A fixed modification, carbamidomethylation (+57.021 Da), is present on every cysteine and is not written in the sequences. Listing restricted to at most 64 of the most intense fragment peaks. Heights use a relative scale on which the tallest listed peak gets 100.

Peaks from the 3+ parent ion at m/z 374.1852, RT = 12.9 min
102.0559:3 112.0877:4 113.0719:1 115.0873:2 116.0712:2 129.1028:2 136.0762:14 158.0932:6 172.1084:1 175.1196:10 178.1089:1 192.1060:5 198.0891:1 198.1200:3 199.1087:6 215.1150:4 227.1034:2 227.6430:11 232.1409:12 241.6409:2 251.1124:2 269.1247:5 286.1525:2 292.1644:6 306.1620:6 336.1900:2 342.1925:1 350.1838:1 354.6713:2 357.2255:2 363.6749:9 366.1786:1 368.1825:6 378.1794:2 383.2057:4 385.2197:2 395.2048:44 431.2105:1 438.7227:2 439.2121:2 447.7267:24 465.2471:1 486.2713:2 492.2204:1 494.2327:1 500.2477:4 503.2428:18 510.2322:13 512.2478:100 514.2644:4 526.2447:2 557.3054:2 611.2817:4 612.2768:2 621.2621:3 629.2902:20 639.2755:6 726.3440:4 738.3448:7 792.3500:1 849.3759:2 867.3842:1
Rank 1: PERVEDYGR (prob. 0.99)
Mods: none; Error: +2.6 ppm; Cleavages seen: 8 of 8; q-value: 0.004; Source protein: Protamine-2 (Prm2, P07978); Residues: 34-42; Organism: Mus musculus; Specificity: one end was not made by the enzyme; Order not fixed by the main ion series: none
Peak assignments: y8 2+ at 512.2478; y3 at 395.2048; y7 2+ at 447.7267; y8-H2O 2+ at 503.2428; Imm-Y at 136.0762; y4 at 510.2322; y2 at 232.1409; y1 at 175.1196; b6 2+ at 363.6749; y6 at 738.3448; p-H2O 3+ at 368.1825; b5 2+ at 306.1620; y1-NH3 at 158.0932; y5 at 639.2755; a2 at 199.1087; b3 2+ at 192.1060; b6 at 726.3440; y2-NH3 at 215.1150; int(ERVE) at 514.2644; b3 at 383.2057; int(RVED) at 500.2477; Imm-R-NH3 at 112.0877; y5-H2O at 621.2621; Imm-E at 102.0559; int(ER) at 286.1525; y7-NH3 2+ at 439.2121; y3-NH3 at 378.1794; y7-H2O 2+ at 438.7227; b2 at 227.1034; b4 2+ at 241.6409; b6-H2O 2+ at 354.6713; int(ERV) at 385.2197; b3-NH3 at 366.1786; b4-NH3 at 465.2471; y4-H2O at 492.2204

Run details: Taxonomy: Mus musculus. Conditions of this sample: material: sperm; extract: acid-extracted protein, gel band of protamine 1 and 2. Digested with trypsin. Instrument of acquisition: Q Exactive.